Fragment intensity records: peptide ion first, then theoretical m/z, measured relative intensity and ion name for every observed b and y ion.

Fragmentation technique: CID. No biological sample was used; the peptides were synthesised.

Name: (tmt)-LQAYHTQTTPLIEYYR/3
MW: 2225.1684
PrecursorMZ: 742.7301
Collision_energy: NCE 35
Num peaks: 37
315.648 1 y4 2+
338.182 2 y2
343.254 4 b1
421.740 19 b5 2+
428.732 2 y6 2+
471.313 14 b2
472.264 26 b6 2+
477.258 4 y7 2+
501.246 17 y3
527.782 3 y8 2+
536.293 17 b7 2+
542.350 16 b3
578.306 39 y9 2+
586.817 10 b8 2+
630.288 13 y4
637.341 13 b9 2+
642.335 2 y10 2+
685.867 3 b10 2+
705.413 40 b4
761.388 5 y12 2+
798.951 8 b12 2+
842.472 24 b5
856.456 5 y6
863.472 8 b13 2+
878.439 1 y14 2+
942.468 2 y15 2+
943.520 5 b6
945.004 5 b14 2+
953.509 100 y7
1026.536 4 b15 2+
1054.557 25 y8
1071.578 2 b7
1155.604 28 y9
1172.626 1 b8
1273.674 2 b9
1283.663 14 y10
1384.711 9 y11

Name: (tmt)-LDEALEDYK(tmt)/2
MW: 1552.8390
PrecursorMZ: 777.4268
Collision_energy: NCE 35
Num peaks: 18
343.254 10 b1
376.276 18 y1
458.281 37 b2
539.339 100 y2
548.790 2 y7 2+
587.324 21 b3
606.303 1 y8 2+
654.366 16 y3
658.361 20 b4
771.445 6 b5
783.409 4 y4
896.493 10 y5
900.488 16 b6
967.530 16 y6
1015.515 90 b7
1096.572 25 y7
1178.578 8 b8
1211.599 15 y8

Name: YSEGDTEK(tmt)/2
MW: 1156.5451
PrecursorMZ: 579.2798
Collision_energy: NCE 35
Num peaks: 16
251.103 17 b2
376.276 100 y1
380.145 10 b3
389.711 3 y5 2+
437.167 8 b4
454.232 44 y6 2+
497.748 24 y7 2+
505.318 57 y2
552.194 44 b5
606.366 66 y3
653.241 17 b6
721.393 24 y4
778.414 66 y5
782.284 23 b7
907.457 21 y6
994.489 4 y7

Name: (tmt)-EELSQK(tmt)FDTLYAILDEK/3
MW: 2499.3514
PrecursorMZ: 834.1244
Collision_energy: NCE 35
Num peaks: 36
276.155 7 y2
344.697 5 y6 2+
359.213 3 b1
391.182 7 y3
426.229 1 y7 2+
488.255 9 b2
504.266 13 y4
533.295 1 y9 2+
587.348 11 b6 2+
590.808 2 y10 2+
601.339 6 b3
617.350 8 y5
660.882 8 b7 2+
664.343 2 y11 2+
688.371 12 b4
718.395 43 b8 2+
768.919 12 b9 2+
816.430 28 b5
825.461 29 b10 2+
842.972 2 y12 2+
851.451 4 y7
906.993 54 b11 2+
942.511 46 b12 2+
950.517 3 y14 2+
964.535 3 y8
999.053 66 b13 2+
1007.059 10 y15 2+
1055.595 19 b14 2+
1065.583 14 y9
1071.580 5 y16 2+
1113.109 100 b15 2+
1173.688 20 b6
1177.630 22 b16 2+
1180.610 3 y10
1320.756 1 b7
1327.678 2 y11

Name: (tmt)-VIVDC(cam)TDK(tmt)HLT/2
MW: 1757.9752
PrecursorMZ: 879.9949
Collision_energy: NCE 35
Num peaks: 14
329.239 3 b1
442.323 3 b2
541.391 2 b3
656.418 10 b4
695.394 2 b8 2+
727.466 9 y4
763.924 7 b9 2+
816.449 100 b5
820.466 11 b10 2+
1032.523 8 b7
1103.572 6 y7
1218.599 2 y8
1317.667 2 y9
1430.751 2 y10

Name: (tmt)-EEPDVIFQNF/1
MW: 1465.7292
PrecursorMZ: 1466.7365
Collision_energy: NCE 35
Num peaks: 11
488.255 23 b2
555.256 1 y4
585.308 2 b3
700.335 100 b4
799.404 59 b5
912.488 76 b6
979.488 12 y8
1059.556 51 b7
1108.531 2 y9
1187.615 61 b8
1301.657 57 b9

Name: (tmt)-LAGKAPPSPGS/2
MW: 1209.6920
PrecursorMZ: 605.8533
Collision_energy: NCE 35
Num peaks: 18
260.124 48 y3
347.156 2 y4
370.701 2 y8 2+
384.252 6 b6 2+
414.291 1 b2
432.779 4 b7 2+
444.209 6 y5
471.313 1 b3
476.295 13 b8 2+
524.821 8 b9 2+
541.262 100 y6
553.332 3 b10 2+
599.408 10 b4
612.299 2 y7
670.445 93 b5
767.498 9 b6
864.550 1 b7
951.582 30 b8

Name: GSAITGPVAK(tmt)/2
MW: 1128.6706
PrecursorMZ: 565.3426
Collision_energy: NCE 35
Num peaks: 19
216.098 4 b3
329.182 18 b4
350.731 3 y5 2+
376.276 45 y1
401.255 29 y6 2+
430.230 49 b5
447.313 32 y2
457.797 20 y7 2+
487.251 47 b6
493.316 9 y8 2+
536.832 23 y9 2+
546.381 15 y3
584.304 3 b7
643.434 100 y4
683.372 19 b8
700.456 88 y5
754.409 23 b9
801.503 77 y6
914.587 1 y7

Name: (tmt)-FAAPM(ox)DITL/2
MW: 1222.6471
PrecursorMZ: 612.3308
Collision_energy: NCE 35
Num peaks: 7
233.150 39 y2
448.276 9 b2
519.313 35 b3
705.349 22 y6
763.401 4 b5
878.428 30 b6
991.512 100 b7

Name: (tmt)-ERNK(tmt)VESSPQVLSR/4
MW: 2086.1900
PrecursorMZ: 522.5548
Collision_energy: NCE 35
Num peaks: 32
175.119 13 y1
258.161 8 b2 2+
262.151 16 y2
301.685 5 y5 2+
315.182 8 b3 2+
329.543 13 b4 3+
350.211 47 y6 2+
359.213 5 b1
362.566 13 b5 3+
375.235 68 y3
474.303 100 y4
486.954 47 y11 3+
495.952 18 b9 3+
501.764 37 y9 2+
515.314 50 b2
538.639 5 b10 3+
543.345 5 b5 2+
577.002 21 y13 3+
602.362 37 y5
607.867 16 b6 2+
609.356 66 b12 3+
629.357 8 b3
638.367 47 b13 3+
651.383 8 b7 2+
694.899 34 b8 2+
699.415 53 y6
729.927 8 y11 2+
786.447 11 y7
807.454 39 b10 2+
856.988 18 b11 2+
873.479 24 y8
1002.521 3 y9